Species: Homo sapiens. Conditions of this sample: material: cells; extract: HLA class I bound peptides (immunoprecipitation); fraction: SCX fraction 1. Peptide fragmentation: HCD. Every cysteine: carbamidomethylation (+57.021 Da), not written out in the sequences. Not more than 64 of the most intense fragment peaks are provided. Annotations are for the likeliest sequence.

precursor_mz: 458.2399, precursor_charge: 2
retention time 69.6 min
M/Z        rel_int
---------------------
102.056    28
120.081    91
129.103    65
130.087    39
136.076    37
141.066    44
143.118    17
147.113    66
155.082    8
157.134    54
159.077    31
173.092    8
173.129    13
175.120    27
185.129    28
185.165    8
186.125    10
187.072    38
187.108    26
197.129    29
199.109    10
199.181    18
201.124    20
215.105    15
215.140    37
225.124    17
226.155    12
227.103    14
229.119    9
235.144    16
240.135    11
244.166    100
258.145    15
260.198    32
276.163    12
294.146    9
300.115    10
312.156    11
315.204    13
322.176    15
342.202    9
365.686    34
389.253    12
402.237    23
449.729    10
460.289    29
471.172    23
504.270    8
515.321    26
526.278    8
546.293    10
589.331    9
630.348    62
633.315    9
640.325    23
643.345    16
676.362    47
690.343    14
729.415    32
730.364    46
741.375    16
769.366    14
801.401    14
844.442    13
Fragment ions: 129.103: y1-H2O | 130.087: y1-NH3 | 147.113: y1 | 159.077: a2 | 187.072: b2 | 226.155: y2-H2O | 244.166: y2 | 258.145: a3 | 315.204: y3 | 402.237: y4 | 449.729: parent-NH3^2 | 515.321: y5 | 630.348: y6 | 729.415: y7 | 844.442: y8
Hits:
#1 AN[+0.9840]VDISAPK (strong, 90%)
PTMs: deamidation on N2; Chemical formula: C39H66N10O15; Bond coverage: 8 of 8; Taxon: Homo sapiens; Residues whose order the peaks leave open: none